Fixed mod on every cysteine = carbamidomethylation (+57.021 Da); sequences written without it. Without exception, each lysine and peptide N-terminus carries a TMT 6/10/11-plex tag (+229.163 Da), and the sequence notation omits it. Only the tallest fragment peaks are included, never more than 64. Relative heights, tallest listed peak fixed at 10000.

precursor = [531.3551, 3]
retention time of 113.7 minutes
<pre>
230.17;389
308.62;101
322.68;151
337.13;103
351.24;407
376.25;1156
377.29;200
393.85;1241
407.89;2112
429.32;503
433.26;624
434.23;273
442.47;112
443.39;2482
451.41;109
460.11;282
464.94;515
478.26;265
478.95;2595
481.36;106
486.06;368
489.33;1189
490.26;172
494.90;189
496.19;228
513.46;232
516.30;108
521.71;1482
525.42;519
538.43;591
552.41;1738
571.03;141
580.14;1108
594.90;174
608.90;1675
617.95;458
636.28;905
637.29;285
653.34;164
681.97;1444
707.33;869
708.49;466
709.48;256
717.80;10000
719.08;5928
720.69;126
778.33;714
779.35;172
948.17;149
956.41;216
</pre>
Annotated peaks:
y1 +K	376.25
y2 +L	489.33
y3 +F	636.28
y4 +A	707.33
y5 +A	778.33
b3^2 +GKG	351.24
b4^2 +L	407.89
b5^2 +A	443.39
b6 +A	956.41
b6^2	478.95
b7^2 +F	552.41
b8^2 +L	608.90
prec-H2O^3	525.42
y1 M+1	377.29
y2 M+1	490.26
y3 M+1	637.29
y4 M+1	708.49
y5 M+1	779.35
Suggested sequence: GKGLAAFLK (near certain)
Modified residues: only the fixed ones; Calculated monoisotopic mass: 1591.0430 Da; Matched intensity: 39%; Organism: Homo sapiens

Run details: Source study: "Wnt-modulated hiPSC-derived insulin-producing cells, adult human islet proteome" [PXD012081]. Sample source (organism): Homo sapiens. Sample details: run type: fraction series; material: hiPSC-derived pancreatic endocrine cells and adult pancreatic islets (mixed in TMT pool); extract: basic pH reversed-phase peptide fraction. Proteins were digested with trypsin. Instrument: Orbitrap Fusion, CID. MS2 resolution: low (0.5 m/z tolerance).